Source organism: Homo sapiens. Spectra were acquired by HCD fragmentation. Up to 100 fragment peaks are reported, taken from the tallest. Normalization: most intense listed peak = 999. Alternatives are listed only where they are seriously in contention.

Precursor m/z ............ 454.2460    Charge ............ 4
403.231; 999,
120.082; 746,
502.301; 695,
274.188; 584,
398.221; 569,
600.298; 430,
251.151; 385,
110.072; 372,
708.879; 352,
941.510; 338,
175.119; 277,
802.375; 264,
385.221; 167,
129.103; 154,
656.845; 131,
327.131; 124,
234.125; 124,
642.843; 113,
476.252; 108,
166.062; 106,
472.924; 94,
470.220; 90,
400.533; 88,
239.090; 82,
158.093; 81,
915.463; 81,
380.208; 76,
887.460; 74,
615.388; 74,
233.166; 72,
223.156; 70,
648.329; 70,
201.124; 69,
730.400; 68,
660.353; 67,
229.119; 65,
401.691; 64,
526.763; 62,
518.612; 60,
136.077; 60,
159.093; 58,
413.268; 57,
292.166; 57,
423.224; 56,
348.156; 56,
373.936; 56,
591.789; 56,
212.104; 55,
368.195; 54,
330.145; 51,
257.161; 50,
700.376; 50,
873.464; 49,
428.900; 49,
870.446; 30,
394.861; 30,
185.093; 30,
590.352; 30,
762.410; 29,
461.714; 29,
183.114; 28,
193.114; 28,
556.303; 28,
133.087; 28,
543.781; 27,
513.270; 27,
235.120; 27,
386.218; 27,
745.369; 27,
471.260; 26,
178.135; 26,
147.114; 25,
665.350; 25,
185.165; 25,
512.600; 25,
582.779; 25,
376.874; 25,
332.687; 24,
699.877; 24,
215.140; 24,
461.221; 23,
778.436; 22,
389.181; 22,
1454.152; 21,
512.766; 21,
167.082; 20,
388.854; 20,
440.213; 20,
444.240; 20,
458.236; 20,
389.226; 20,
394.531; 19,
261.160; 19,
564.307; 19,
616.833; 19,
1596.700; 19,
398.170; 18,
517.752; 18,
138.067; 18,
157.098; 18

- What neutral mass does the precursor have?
  The value is 1812.955 Da, the product of (m/z − 1.00728) and 4.

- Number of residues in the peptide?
  Peptide length = 15 residues.

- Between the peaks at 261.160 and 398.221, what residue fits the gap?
  The gap comes to 137.061. The residue that fits is histidine (H), residue mass 137.059.

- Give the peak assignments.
  175.119 -> y1 +R, 274.188 -> y2 +V, 403.231 -> y3 +E, 502.301 -> y4 +V, 615.388 -> y5 +L, 941.510 -> y8 +PND, 471.260 -> y8 2+, 616.833 -> y10 2+ +YK, 660.353 -> y11 2+ +S, 708.879 -> y12 2+ +P, 472.924 -> y12 3+, 518.612 -> y13 3+ +H, 556.303 -> y14 3+ +L, 261.160 -> b2 +FL, 398.221 -> b3 +H, 745.369 -> b6 +PSY, 873.464 -> b7 +K, 600.298 -> b10 2+ +PND, 400.533 -> b10 3+, 656.845 -> b11 2+ +L, 158.093 -> y1-NH3, 257.161 -> y2-NH3, 385.221 -> y3-H2O, 193.114 -> y3-H2O 2+, 699.877 -> y12-H2O 2+, 700.376 -> y12-NH3 2+, 380.208 -> b3-H2O, 591.789 -> b10-NH3 2+, 648.329 -> b11-NH3 2+, 233.166 -> a2, 157.098 -> internal PS-CO, 167.082 -> internal PS-H2O, 185.093 -> internal PS, 201.124 -> internal DL-CO, 212.104 -> internal PN, 223.156 -> internal LH-CO, 229.119 -> internal DL, 235.120 -> internal HP, 251.151 -> internal LH, 292.166 -> internal YK, 327.131 -> internal PND, 330.145 -> internal PSY-H2O, 348.156 -> internal PSY, 440.213 -> internal PNDL, 476.252 -> internal PSYK, 110.072 -> imm(H), 120.082 -> imm(F), 136.077 -> imm(Y)

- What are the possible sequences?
  FLHPSYKPNDLVEVR
Confidence: 99%

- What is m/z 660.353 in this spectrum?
  The signal at m/z 660.353 corresponds to y11 2+, namely the last 11 residues (SYKPNDLVEVR), charge 2+.

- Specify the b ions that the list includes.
  b2, b3, b6, b7, b10 and b11.

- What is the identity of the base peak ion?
  m/z 403.231 is y3: the last 3 residues (EVR), charge 1+.